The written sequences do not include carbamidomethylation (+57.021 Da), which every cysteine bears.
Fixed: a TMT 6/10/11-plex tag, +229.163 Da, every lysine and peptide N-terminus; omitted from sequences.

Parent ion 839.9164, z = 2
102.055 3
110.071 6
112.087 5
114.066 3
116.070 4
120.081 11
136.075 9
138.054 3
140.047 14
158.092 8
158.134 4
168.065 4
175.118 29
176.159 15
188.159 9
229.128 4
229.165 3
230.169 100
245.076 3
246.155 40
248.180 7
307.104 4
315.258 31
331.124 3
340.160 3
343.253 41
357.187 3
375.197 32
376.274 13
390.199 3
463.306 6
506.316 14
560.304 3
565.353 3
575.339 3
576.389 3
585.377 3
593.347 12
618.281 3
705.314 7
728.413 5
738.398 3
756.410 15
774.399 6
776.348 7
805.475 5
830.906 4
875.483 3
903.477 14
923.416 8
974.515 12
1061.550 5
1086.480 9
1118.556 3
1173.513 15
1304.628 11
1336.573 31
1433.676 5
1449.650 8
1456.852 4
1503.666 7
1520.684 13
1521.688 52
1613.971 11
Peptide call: IYSYFASGADEAR (confident, 99%)
Formula: C73[13C]4H112N17[15N]O24; Calculated mass: 1677.8201 Da; Bond coverage: 10 of 12; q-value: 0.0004; Neutral mass: 1677.818 Da
Fragment ions: 102.06 Imm-E; 112.09 Imm-R-NH3; 120.08 Imm-F; 136.08 Imm-Y; 158.09 y1-NH3; 175.12 y1; 229.13 y2-NH3; 230.17 cleaved tag; 245.08 int(DE); 246.16 y2; 315.26 a1; 331.12 int(SGAD); 343.25 b1; 357.19 y3-H2O; 375.20 y3; 506.32 b2; 565.35 a3; 575.34 b3-H2O; 593.35 b3; 618.28 y6; 705.31 y7; 728.41 a4; 738.40 b4-H2O; 756.41 b4; 776.35 y8; 830.91 precursor-H2O²⁺; 875.48 a5; 903.48 b5; 923.42 y9; 974.52 b6; 1061.55 b7; 1086.48 y10; 1173.51 y11; 1304.63 b10; 1336.57 y12; 1433.68 b11

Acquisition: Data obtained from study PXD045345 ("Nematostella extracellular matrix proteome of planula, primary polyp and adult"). Sample species: Nematostella vectensis. Experimental condition: material: decellularized mesoglea (extracellular matrix). The peptides come from proteins digested with trypsin. Mass spectrometer used: Q Exactive.